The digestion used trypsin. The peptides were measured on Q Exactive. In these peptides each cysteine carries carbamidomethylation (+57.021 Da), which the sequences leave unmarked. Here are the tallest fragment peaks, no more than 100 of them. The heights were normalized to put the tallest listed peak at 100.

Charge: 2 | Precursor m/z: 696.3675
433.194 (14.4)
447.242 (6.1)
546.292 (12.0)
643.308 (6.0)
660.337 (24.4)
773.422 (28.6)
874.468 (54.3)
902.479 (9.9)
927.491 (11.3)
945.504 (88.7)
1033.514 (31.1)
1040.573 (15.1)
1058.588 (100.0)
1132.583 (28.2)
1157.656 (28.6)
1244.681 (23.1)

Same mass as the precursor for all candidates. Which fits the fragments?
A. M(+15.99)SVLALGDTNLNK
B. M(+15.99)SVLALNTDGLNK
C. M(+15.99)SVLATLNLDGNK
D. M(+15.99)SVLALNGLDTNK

Answer: C

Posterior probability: 0.99
Assigned peaks:
m/z 1058.588: y10
m/z 945.504: y9
m/z 874.468: y8
m/z 773.422: y7
m/z 1157.656: y11
m/z 660.337: y6
m/z 1244.681: y12
m/z 1040.573: y10-H2O
m/z 546.292: y5
m/z 927.491: y9-H2O
m/z 643.308: y6-NH3